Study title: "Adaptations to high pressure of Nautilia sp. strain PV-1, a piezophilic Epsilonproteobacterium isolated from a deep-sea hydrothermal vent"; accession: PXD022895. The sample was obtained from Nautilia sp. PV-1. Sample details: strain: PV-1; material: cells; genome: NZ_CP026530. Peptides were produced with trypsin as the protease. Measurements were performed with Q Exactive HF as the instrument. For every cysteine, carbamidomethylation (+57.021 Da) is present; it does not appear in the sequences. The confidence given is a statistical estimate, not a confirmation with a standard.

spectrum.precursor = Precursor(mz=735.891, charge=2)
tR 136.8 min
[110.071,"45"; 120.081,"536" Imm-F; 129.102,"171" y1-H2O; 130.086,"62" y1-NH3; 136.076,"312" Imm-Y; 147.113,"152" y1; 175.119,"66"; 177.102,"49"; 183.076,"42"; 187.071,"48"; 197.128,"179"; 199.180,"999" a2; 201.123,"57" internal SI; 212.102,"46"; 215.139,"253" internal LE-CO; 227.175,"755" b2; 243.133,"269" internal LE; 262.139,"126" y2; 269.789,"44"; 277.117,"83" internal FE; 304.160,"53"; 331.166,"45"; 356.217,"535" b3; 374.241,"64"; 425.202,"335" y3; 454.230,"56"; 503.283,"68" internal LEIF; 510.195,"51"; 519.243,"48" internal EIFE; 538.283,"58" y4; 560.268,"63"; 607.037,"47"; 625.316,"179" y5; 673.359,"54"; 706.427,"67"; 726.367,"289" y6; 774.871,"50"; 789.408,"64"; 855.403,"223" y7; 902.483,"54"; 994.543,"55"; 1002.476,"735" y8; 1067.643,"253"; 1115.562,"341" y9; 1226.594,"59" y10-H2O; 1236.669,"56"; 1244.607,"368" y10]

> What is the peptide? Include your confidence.
LLEIFETSIYDK
Confidence in the match: near certain, 99%

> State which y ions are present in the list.
y1, y2, y3, y4, y5, y6, y7, y8, y9 and y10.

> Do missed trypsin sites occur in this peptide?
No site was missed.